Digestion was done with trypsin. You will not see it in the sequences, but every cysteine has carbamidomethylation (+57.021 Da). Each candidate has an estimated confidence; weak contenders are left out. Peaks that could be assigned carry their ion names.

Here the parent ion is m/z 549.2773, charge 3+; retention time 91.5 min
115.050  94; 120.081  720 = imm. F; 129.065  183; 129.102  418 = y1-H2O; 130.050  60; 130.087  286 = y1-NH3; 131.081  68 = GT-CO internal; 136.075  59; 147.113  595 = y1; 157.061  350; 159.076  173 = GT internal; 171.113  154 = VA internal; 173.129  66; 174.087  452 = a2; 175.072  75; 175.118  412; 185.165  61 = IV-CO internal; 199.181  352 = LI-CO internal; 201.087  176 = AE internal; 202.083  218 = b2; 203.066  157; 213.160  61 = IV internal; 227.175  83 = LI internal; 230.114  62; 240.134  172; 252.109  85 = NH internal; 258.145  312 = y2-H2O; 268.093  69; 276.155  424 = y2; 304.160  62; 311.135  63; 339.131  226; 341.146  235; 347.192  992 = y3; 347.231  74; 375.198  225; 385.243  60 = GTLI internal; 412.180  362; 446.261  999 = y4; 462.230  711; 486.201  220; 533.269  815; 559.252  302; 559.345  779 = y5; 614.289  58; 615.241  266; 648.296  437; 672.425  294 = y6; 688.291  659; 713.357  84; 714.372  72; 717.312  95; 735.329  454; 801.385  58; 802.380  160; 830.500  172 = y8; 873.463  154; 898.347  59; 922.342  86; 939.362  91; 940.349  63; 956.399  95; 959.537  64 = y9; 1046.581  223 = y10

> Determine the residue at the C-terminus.
The residue is lysine (K).

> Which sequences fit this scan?
NSFNHSEGTLIVAEK
Probability: 99%
Other possibilities: none in contention